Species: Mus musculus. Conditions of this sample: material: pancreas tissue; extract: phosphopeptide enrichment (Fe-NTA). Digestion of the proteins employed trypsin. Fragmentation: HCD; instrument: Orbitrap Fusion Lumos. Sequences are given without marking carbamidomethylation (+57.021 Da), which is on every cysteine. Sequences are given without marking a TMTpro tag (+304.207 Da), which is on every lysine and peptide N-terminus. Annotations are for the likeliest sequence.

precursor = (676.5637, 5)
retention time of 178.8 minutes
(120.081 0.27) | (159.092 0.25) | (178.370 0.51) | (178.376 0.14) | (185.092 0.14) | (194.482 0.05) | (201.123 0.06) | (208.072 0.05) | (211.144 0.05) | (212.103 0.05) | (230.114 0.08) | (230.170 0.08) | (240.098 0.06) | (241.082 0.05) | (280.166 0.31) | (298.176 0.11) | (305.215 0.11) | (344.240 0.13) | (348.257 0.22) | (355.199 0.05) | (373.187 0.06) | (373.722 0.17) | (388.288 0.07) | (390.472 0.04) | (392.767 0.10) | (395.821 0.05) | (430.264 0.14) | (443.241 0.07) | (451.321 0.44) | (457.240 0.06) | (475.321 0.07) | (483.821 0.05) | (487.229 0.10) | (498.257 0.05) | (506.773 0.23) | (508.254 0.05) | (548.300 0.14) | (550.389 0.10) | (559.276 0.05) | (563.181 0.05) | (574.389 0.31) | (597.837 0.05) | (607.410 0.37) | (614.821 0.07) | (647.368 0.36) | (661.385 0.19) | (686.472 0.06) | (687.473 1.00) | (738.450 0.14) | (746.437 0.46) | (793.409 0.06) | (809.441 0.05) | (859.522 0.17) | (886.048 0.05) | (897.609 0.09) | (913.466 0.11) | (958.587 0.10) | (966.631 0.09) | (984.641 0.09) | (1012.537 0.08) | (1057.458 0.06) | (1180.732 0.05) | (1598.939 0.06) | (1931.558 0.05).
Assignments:
120.081	immonium F
159.092	immonium W
305.215	intact tag
348.257	a1
373.187	internal-PFQ
451.321	y1
487.229	internal-PFQN
548.300	b3
550.389	y2
607.410	y3
647.368	b4
738.450	y4
746.437	b5
859.522	b6
958.587	b7
Leading candidate: AGDVVLVIPFQNPEEQDEGWLMGVK
Probability correct: 0.90
Chemical formula: C141[13C]14H242N32[15N]4O45S; Monoisotopic mass: 3377.7827 Da; Precursor mass error: -0.2 ppm; Intensity explained: 37%; Neutral mass: 3377.782 Da